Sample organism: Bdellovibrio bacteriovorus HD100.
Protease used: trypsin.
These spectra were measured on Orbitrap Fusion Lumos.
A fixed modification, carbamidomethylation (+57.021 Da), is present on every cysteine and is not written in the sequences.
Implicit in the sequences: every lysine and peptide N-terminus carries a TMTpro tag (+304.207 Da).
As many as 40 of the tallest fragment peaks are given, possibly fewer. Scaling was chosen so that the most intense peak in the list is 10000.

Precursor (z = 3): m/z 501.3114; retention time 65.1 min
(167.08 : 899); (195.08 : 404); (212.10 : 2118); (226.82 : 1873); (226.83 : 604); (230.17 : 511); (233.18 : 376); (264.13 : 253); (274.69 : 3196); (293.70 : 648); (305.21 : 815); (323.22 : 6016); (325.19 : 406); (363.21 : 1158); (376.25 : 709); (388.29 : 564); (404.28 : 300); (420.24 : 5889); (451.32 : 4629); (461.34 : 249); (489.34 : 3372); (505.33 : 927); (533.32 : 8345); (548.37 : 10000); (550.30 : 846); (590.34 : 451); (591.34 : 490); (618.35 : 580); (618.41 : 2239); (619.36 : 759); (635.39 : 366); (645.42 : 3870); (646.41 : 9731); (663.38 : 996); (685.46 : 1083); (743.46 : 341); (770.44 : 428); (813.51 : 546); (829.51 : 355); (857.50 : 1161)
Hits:
  DLLPNPPK (confident)
Calculated mass: 1500.9161 Da
Mass error: -2.5 ppm
Intensity explained: 76%
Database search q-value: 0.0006
Source protein: Maltose/maltodextrin-binding periplasmic protein (malE, P0AEX9)
Species: Escherichia coli
Observed mass: 1500.912 Da
Order taken from the database: none
Identified fragments: internal PN 212.10 | y2 2+ 274.69 | whole tag 305.21 | y3 2+ 323.22 | internal LPN 325.19 | b1 420.24 | y1 451.32 | a2 505.33 | b2 533.32 | y2 548.37 | a3 618.41 | y3 645.42 | b3 646.41 | b4 743.46 | a5 829.51 | b5 857.50